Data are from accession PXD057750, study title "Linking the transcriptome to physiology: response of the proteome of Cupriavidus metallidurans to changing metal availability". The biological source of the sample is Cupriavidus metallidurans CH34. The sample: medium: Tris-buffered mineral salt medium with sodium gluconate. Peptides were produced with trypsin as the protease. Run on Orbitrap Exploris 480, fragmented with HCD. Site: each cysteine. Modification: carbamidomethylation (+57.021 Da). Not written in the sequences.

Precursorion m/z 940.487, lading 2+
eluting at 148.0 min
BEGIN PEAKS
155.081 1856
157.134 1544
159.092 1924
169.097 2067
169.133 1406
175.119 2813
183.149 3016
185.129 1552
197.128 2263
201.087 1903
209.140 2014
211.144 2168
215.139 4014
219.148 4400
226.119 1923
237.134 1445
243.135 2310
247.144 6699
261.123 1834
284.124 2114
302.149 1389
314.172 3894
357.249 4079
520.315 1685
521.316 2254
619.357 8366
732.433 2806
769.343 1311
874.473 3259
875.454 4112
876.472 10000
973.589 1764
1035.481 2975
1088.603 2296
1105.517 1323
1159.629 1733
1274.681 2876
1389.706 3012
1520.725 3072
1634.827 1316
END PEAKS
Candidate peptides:
1. VFIMDDADQLLPAYLR 99%
Molecular formula: C86H134N20O25S | Theoretical neutral mass: 1878.9550 Da | Matched intensity: 35% | Bonds covered: 10 of 15 | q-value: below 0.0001 | Observed mass: 1878.959 Da | Residues whose order the peaks leave open: V1-F2, Q9-L10, P12-L15
Ions assigned:
BEGIN PEAKS
155.081 1856 <n/a>
157.134 1544 <n/a>
159.092 1924 <n/a>
169.097 2067 <n/a>
169.133 1406 <n/a>
175.119 2813 <y1+>
183.149 3016 <n/a>
185.129 1552 <n/a>
197.128 2263 <n/a>
201.087 1903 <n/a>
209.140 2014 <n/a>
211.144 2168 <n/a>
215.139 4014 <n/a>
219.148 4400 <a2+>
226.119 1923 <n/a>
237.134 1445 <n/a>
243.135 2310 <n/a>
247.144 6699 <b2+>
261.123 1834 <n/a>
284.124 2114 <n/a>
302.149 1389 <n/a>
314.172 3894 <n/a>
357.249 4079 <n/a>
520.315 1685 <n/a>
521.316 2254 <n/a>
619.357 8366 <y5+>
732.433 2806 <y6+>
769.343 1311 <n/a>
874.473 3259 <n/a>
875.454 4112 <n/a>
876.472 10000 <n/a>
973.589 1764 <y8+>
1035.481 2975 <n/a>
1088.603 2296 <y9+>
1105.517 1323 <n/a>
1159.629 1733 <y10+>
1274.681 2876 <y11+>
1389.706 3012 <y12+>
1520.725 3072 <y13+>
1634.827 1316 <n/a>
END PEAKS